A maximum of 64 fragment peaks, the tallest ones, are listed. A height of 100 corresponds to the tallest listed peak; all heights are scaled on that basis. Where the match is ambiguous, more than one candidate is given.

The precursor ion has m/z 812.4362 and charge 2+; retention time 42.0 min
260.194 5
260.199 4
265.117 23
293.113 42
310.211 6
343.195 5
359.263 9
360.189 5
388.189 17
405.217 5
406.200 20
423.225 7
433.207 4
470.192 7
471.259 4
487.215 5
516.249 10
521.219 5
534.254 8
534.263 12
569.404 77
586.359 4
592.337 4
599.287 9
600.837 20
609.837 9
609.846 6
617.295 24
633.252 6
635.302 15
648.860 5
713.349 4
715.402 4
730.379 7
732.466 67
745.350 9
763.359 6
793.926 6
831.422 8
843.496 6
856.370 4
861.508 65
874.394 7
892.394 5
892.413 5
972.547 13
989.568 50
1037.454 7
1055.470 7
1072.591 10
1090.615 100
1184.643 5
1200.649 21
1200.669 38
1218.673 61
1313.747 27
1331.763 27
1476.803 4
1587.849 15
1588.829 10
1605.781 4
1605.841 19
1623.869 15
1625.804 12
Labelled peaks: 260.199 y2, 265.117 a2, 293.113 b2, 310.211 int. PLV, 359.263 y3, 388.189 b3-H2O, 405.217 int. YIQ, 406.200 b3, 471.259 int. IQTQ, 487.215 int. QTQE, 516.249 b4-H2O, 534.254 b4, 569.404 y5, 600.837 y10-H2O++, 609.837 y10++, 617.295 b5-H2O, 635.302 b5, 732.466 y6, 745.350 b6-H2O, 763.359 b6, 843.496 y7-H2O, 861.508 y7, 874.394 b7-H2O, 892.413 b7, 972.547 y8-NH3, 989.568 y8, 1037.454 b8-H2O, 1055.470 b8, 1072.591 y9-H2O, 1090.615 y9, 1200.669 y10-H2O, 1218.673 y10, 1313.747 y11-H2O, 1331.763 y11, 1476.803 y12-H2O, 1623.869 p
What it could be:
  EYIQTQEYPLVIK (99%)
Molecular formula: C76H118N16O23
Bonds covered: 9 of 12
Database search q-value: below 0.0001
Source protein: Phosphoribosylamine--glycine ligase (purD, A0A3M7LCL0)
Position in protein: 129-141
Observed mass: 1622.858 Da
Stretches of unproven order: E1-Y2, P9-L10, I12-K13

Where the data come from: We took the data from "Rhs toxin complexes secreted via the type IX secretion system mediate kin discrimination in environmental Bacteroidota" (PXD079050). Sample source (organism): Chryseobacterium nematophagum. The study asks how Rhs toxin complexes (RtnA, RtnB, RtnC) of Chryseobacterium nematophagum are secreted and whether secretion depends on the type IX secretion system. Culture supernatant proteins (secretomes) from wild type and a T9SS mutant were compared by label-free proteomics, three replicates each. Overnight culture supernatants were filtered and proteins precipitated with TCA, then digested with trypsin by FASP. Peptides were run by nanoLC on a C18 Aurora column coupled to a timsTOF HT in DDA-PASEF mode. The sample: material: culture supernatant (secreted proteins); time: overnight culture; extract: TCA precipitation. Digestion protease: trypsin. The spectra were recorded on timsTOF HT.